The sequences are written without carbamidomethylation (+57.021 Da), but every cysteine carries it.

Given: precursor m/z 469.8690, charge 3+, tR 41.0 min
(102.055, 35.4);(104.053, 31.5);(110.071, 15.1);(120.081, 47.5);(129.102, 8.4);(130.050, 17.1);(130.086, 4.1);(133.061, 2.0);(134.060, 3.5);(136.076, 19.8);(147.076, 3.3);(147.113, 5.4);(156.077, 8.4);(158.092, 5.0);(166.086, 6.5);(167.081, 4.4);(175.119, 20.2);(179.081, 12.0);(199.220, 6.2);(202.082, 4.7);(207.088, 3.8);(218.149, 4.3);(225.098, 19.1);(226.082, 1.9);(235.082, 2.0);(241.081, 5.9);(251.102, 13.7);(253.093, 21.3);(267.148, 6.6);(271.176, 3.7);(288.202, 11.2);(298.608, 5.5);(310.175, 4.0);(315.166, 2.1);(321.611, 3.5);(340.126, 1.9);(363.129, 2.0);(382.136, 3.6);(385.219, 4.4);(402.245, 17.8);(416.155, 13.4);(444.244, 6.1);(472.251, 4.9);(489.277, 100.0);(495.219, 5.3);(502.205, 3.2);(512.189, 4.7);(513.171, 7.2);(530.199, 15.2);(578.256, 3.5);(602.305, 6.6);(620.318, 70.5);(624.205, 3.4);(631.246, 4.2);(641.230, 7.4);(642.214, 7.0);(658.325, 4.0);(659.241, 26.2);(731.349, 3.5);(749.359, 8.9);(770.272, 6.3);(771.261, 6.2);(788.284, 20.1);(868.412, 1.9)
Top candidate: N(+0.98)HYNEEMSNLR
Posterior probability: 99%
PTMs: deamidation on N1
Error: -2.3 ppm
Share of listed intensity explained: 73%
Organism: Homo sapiens
Observed mass: 1406.585 Da
Fragment ions: y1 at 175.119, y2 at 288.202, y3 at 402.245, y4 at 489.277, y5 at 620.318, y6 at 749.359, y9^2+ at 578.256, b2 at 253.093, b3 at 416.155, b4 at 530.199, b5 at 659.241, b6 at 788.284, y1-NH3 at 158.092, y2-NH3 at 271.176, y3-NH3 at 385.219, y4-NH3 at 472.251, y5-H2O at 602.305, y6-H2O at 731.349, b2-H2O at 235.082, b4-H2O at 512.189, b4-NH3 at 513.171, b5-H2O at 641.230, b5-NH3 at 642.214, b5-NH3^2+ at 321.611, b6-H2O at 770.272, b6-NH3 at 771.261, a2 at 225.098, a4 at 502.205, a5 at 631.246, int SN at 202.082, int SNL at 315.166, imm(E) at 102.055, imm(M) at 104.053, imm(H) at 110.071, imm(Y) at 136.076

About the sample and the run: The analysed material came from Homo sapiens. Conditions of this sample: material: saliva; clinical group: healthy; fraction: 8. Digested with trypsin. The fragments were produced by HCD.